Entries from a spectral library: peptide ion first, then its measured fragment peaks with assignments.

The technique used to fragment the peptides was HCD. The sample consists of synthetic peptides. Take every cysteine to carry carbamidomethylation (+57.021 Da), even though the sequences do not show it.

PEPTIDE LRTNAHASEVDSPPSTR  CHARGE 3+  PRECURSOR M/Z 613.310
(110.071; 59) Imm-H
(129.102; 21)
(130.086; 4)
(136.075; 5)
(141.065; 3) AS-H2O internal
(147.113; 6)
(157.097; 4) SP-CO internal
(159.076; 4) AS internal
(175.119; 14) y1
(185.092; 4) SP internal
(189.087; 3) ST internal
(209.102; 4) AH internal
(212.102; 4)
(217.081; 4) SE internal
(226.118; 3)
(249.158; 3)
(253.166; 5) b2-NH3
(264.132; 3)
(270.109; 5) ASE-H2O internal
(279.156; 8) y5++
(288.118; 3) ASE internal
(324.683; 8)
(333.195; 100)
(347.193; 53) b6++
(368.714; 12)
(382.711; 32) b7++
(417.222; 27) b8-H2O++
(426.228; 27) b8++
(443.227; 6) y4-NH3
(460.252; 23) y4
(467.747; 6)
(476.753; 8)
(481.742; 20) b9-H2O++
(485.284; 7) b4
(490.749; 22) b9++
(497.271; 6)
(528.326; 33) a5
(531.276; 3) b10-H2O++
(539.292; 4) b5-NH3
(540.276; 18)
(556.320; 69) b5
(557.309; 49) y5
(597.796; 7) b11++
(626.324; 4) y6-H2O
(627.314; 5) y6-NH3
(632.310; 3) b12-H2O++
(640.341; 5)
(641.807; 3) y12++
(644.336; 82) y6
(665.379; 8)
(693.380; 20) b6
(736.420; 3) a7
(741.360; 4)
(759.360; 36) y7
(764.414; 4) b7
(858.434; 16) y8
(952.489; 4)
(969.466; 3) y9-H2O
(980.476; 4)
(987.470; 9) y9
(1056.488; 3) y10-H2O
(1074.506; 17) y10
(1145.550; 7) y11
(1194.585; 4) b11
Confidence: 0.99

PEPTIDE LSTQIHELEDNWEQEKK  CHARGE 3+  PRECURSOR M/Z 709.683
(129.102; 7) y1-H2O
(147.113; 8) y1
(155.118; 9)
(159.092; 4) Imm-W
(173.129; 14) a2
(201.123; 19) b2
(230.113; 4) TQ internal
(275.206; 13) y2
(284.160; 7) b3-H2O
(430.231; 9) b4
(447.758; 4)
(481.240; 22) y7++
(532.309; 5) y4
(538.752; 11) y8++
(543.312; 4) b5
(583.784; 3) b10++
(603.279; 4) y9++
(609.303; 4)
(615.805; 5)
(631.303; 4)
(636.976; 41)
(640.811; 5) b11++
(642.979; 45) y15+++
(643.313; 59) y15+++ 13C
(646.307; 3)
(659.814; 5) y10++
(660.314; 8)
(661.354; 14) y5
(665.988; 4)
(671.988; 37) y16+++
(675.319; 4)
(680.356; 5)
(681.856; 4)
(692.002; 8)
(692.341; 12)
(695.010; 5)
(697.677; 50)
(700.361; 10)
(700.835; 15)
(703.681; 61) precursor-H2O+++
(704.013; 100) precursor-NH3+++
(724.338; 9) y11++
(733.845; 5) b12++
(792.869; 43) y12++
(809.419; 5) b7
(847.434; 5) y6
(849.413; 26) y13++
(904.933; 5) y14-NH3++
(913.443; 21) y14++
(926.922; 6) b15++
(955.451; 8) y15-NH3++
(961.474; 4) y7
(963.964; 56) y15++
(968.960; 10)
(980.945; 4)
(991.472; 4)
(998.960; 8) y16-NH3++
(999.474; 7)
(1007.479; 38) y16++
(1051.544; 3) b9
(1076.502; 5) y8
(1166.556; 9) b10
(1205.537; 3) y9
(1281.603; 4)
Confidence: 0.99

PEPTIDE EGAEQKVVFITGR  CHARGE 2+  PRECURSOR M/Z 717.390
(101.071; 5) Imm-Q
(102.055; 11) a1
(120.080; 4) Imm-F
(129.065; 4) GA internal
(129.102; 27)
(158.092; 7) y1-NH3
(169.061; 6) b2-H2O
(175.119; 17) y1
(187.071; 18) b2
(201.086; 20) AE internal
(212.103; 13)
(215.113; 4) y2-NH3
(223.154; 3)
(230.113; 3) a3
(232.140; 8) y2
(239.150; 14)
(240.097; 25) b3-H2O
(240.133; 21)
(241.081; 4)
(247.143; 4) VF internal
(257.160; 6) QK internal
(258.108; 31) b3
(316.161; 13) y3-NH3
(324.118; 3)
(329.143; 4) AEQ internal
(333.187; 20) y3
(339.201; 4)
(341.144; 7)
(346.211; 6) VVF internal
(351.167; 6)
(356.228; 4) QKV internal
(359.156; 4) a4
(368.154; 3)
(369.139; 20) b4-H2O
(386.165; 7) GAEQ internal
(387.151; 12) b4
(404.177; 4)
(429.244; 3) y4-NH3
(446.270; 21) y4
(460.289; 4) y8++
(467.260; 3)
(497.198; 5) b5-H2O
(515.209; 4) b5
(515.309; 6) y9-H2O++
(515.810; 6) y9-NH3++
(571.321; 3)
(576.317; 3) y5-NH3
(593.339; 53) y5
(652.865; 3) y12++
(653.367; 4) y12++ 13C
(692.408; 97) y6
(699.873; 4)
(706.352; 4)
(708.383; 8) precursor-H2O++
(708.888; 9) precursor-H2O++ 13C
(724.362; 14) b7-H2O
(725.347; 6) b7-NH3
(742.373; 6) b7
(791.476; 100) y7
(902.540; 4) y8-NH3
(919.571; 59) y8
(1030.605; 9) y9-NH3
(1047.630; 28) y9
(1176.674; 8) y10
Confidence: 0.99

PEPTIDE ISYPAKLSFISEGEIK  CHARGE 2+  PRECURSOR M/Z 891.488
(129.102; 10) y1-H2O
(130.086; 3) y1-NH3
(133.043; 4)
(136.076; 18) Imm-Y
(147.113; 9) y1
(147.417; 3)
(201.123; 5) b2
(260.197; 16) y2
(272.106; 4)
(296.106; 3)
(297.191; 15) PAK internal
(345.212; 5)
(346.176; 12) b3-H2O
(363.115; 14)
(364.190; 3) b3
(435.170; 3)
(446.261; 5) y4
(460.254; 4) YPAK internal
(461.239; 3) b4
(498.182; 4)
(532.276; 3) b5
(575.303; 3) y5
(603.269; 3)
(625.854; 7) y11++
(628.332; 3)
(644.374; 3) PAKLSF internal
(660.115; 3)
(660.371; 4) b6
(662.335; 13) y6
(700.894; 3) y13-H2O++
(709.898; 100) y13++
(747.894; 3)
(755.443; 3) b7-H2O
(757.465; 3)
(761.893; 7) b14++
(773.458; 13) b7
(775.418; 6) y7
(779.901; 3)
(791.430; 49) y14++
(809.443; 3)
(834.944; 19) y15++
(860.484; 3) b8
(873.471; 4)
(882.489; 24) precursor-H2O++
(882.980; 6) precursor-NH3++
(922.487; 8) y8
(956.513; 3)
(1009.519; 31) y9
(1120.646; 6) b10
(1122.604; 32) y10
(1159.601; 7)
(1223.867; 3)
(1250.701; 9) y11
(1254.812; 3)
(1255.657; 30)
(1272.677; 5)
(1295.759; 3)
(1321.738; 8) y12
(1336.712; 3) b12
(1418.792; 34) y13
(1419.773; 9)
(1522.783; 15) b14
(1581.852; 3) y14
(1635.854; 5) b15
Confidence: 0.99

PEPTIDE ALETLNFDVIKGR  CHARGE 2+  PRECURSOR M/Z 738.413
(102.055; 5) Imm-E
(112.086; 3) Imm-R-NH3
(120.081; 6) Imm-F
(129.102; 16)
(157.133; 94) a2
(175.119; 15) y1
(185.092; 6)
(185.128; 76) b2
(187.144; 16) TL-CO internal
(195.076; 5)
(203.102; 5) ET-CO internal
(213.087; 20) ET-H2O internal
(215.138; 12) TL internal
(225.196; 4)
(228.134; 9) LN internal
(231.097; 14) ET internal
(232.140; 27) y2
(234.124; 4) NF-CO internal
(243.134; 9) LE internal
(253.190; 4)
(262.118; 6) NF internal
(268.165; 4)
(280.166; 4)
(300.201; 3)
(308.161; 4)
(314.170; 16) b3
(326.171; 19) LET-H2O internal
(343.208; 8) y3-NH3
(344.179; 7) LET internal
(354.165; 3)
(360.234; 22) y3
(362.170; 3) FDV internal
(370.197; 3)
(377.144; 11) NFD internal
(397.207; 18) b4-H2O
(415.218; 15) b4
(417.745; 5) y7++
(440.214; 3)
(456.292; 4) y4-NH3
(473.318; 24) y4
(474.766; 9) y8++
(476.211; 8) NFDV internal
(482.298; 3)
(483.291; 3)
(500.304; 3)
(510.293; 4) b5-H2O
(531.310; 6) y9++
(555.361; 3) y5-NH3
(572.387; 66) y5
(581.831; 4) y10++
(587.290; 3)
(670.388; 5) y6-NH3
(687.414; 42) y6
(834.482; 49) y7
(931.498; 25) y8-NH3
(948.524; 100) y8
(959.496; 5)
(1044.589; 6) y9-NH3
(1061.609; 41) y9
(1145.634; 10) y10-NH3
(1162.656; 42) y10
(1273.684; 7) y11-H2O
(1274.687; 10) y11-H2O 13C
(1291.699; 26) y11
Confidence: 0.99